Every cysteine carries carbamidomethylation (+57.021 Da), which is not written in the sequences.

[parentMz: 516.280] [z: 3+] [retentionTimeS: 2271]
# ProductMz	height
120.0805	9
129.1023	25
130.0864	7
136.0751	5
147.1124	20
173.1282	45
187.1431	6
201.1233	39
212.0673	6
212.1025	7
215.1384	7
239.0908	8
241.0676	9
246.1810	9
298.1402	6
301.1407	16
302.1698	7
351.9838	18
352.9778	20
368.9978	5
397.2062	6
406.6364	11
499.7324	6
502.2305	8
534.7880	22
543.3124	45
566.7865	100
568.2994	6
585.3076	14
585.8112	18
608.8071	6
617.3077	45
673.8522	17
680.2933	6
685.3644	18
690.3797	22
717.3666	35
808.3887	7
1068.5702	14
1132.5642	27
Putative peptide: LSITPNIKEEGAM[Oxidation]K, probability 0.90
Modifications: oxidation on M13; Formula: C66H115N17O23S; Protein's organism: Homo sapiens; Measured neutral mass: 1545.818 Da; Stretches of unproven order: P5-I7, E9-M13
Fragment ions: 129.10 (y1-H2O); 130.09 (y1-NH3); 147.11 (y1); 173.13 (a2); 187.14 (internal IT-CO); 201.12 (b2); 212.10 (internal PN); 215.14 (internal IT); 302.17 (internal SIT); 534.79 (y10-CH4SO++); 566.79 (y10++); 585.31 (y11-CH4SO++); 585.81 (y11-CH4SO++ isotope); 617.31 (y11++); 673.85 (y12++); 680.29 (y6); 685.36 (y13-CH4SO++); 717.37 (y13++); 808.39 (y7); 1068.57 (y10-CH4SO); 1132.56 (y10)

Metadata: The sample was taken from Homo sapiens. Spectra were acquired by HCD fragmentation.